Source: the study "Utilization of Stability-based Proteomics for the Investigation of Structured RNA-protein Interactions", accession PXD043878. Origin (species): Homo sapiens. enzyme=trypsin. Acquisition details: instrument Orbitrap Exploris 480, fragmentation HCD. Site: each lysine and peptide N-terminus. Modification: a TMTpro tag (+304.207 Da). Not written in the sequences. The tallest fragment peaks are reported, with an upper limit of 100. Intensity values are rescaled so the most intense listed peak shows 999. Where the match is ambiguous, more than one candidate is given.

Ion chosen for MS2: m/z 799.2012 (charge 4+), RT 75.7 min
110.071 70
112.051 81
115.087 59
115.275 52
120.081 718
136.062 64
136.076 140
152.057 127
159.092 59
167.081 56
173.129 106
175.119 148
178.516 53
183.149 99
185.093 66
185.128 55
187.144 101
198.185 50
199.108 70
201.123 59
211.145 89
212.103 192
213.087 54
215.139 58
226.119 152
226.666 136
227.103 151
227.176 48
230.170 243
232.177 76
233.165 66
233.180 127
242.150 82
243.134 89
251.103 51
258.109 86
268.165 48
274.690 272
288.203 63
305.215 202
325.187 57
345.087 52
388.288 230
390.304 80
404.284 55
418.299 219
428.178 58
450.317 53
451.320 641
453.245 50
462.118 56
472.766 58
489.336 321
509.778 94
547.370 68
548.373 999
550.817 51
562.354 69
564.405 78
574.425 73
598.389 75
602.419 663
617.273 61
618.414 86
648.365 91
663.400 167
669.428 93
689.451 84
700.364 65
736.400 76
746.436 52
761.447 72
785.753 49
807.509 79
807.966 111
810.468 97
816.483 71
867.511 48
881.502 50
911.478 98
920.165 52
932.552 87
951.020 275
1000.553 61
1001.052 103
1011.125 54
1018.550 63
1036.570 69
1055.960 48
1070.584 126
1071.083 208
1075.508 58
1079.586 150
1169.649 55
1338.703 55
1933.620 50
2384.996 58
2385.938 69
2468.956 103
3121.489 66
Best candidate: LALPQSDASLLSRDEVASLLFDPK, probability 0.90
Modifications: only the fixed ones | Elemental formula: C131[13C]14H239N31[15N]4O44 | Calculated mass: 3192.7891 Da | Mass error: -4.2 ppm | Matched intensity: 52% | Backbone bonds with an ion: 10 of 23 | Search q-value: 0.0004 | Protein match: HEAT repeat-containing protein 1 (HEATR1, Q9H583) | Organism: Homo sapiens
Interpreted peaks: 120.081 is F immonium, 173.129 is int. SL-CO, 183.149 is int. LP-CO, 185.093 is int. DP-CO, 185.128 is int. AL, 201.123 is int. SL, 211.145 is int. LP, 213.087 is int. DP, 226.119 is int. PQ, 227.176 is int. LL, 274.690 is y2++, 305.215 is whole tag, 390.304 is a1, 418.299 is b1, 428.178 is int. PQSD, 451.320 is y1, 489.336 is b2, 548.373 is y2, 574.425 is a3, 602.419 is b3, 663.400 is y3, 810.468 is y4, 951.020 is b15++, 1000.553 is b16++, 1001.052 is b16++ M+1, 1070.584 is b18-H2O++, 1071.083 is b18-NH3++, 1079.586 is b18++, 1169.649 is b9-H2O